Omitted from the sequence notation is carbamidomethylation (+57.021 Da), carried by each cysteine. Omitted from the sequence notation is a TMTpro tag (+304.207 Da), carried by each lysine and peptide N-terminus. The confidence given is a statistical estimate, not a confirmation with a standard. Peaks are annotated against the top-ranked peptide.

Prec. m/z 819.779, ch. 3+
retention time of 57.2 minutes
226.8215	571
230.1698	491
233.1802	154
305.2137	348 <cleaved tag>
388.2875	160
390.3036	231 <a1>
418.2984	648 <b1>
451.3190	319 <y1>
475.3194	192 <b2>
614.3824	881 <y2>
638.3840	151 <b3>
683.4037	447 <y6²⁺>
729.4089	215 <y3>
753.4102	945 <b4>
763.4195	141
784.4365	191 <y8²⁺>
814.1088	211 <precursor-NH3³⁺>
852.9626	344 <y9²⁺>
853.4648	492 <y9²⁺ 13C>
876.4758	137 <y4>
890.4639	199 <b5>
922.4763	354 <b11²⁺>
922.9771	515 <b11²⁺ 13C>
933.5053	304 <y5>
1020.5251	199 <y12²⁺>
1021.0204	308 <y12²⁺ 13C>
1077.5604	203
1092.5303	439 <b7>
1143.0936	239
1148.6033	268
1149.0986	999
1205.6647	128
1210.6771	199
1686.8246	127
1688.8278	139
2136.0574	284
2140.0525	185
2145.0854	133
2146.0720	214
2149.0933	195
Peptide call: IGYDHSDKGFDYK (confidence 0.99)
PTMs: only the fixed ones; Formula: C94[13C]21H172N20[15N]6O32; Theoretical neutral mass: 2456.3158 Da; Intensity explained: 63%; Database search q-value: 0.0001; Protein: S-adenosylmethionine synthase (metK, Q6MPK2); Organism: Bdellovibrio bacteriovorus; Neutral mass: 2456.315 Da

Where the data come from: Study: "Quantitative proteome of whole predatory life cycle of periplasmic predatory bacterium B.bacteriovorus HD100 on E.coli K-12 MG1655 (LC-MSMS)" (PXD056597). Sample organism: Bdellovibrio bacteriovorus HD100. Experimental condition: strain: HD100 and K-12 MG1655; material: cell pellet; genotype: wild type; medium: Ca/HEPES buffer. The sample was digested using trypsin. Instrument: Orbitrap Fusion Lumos.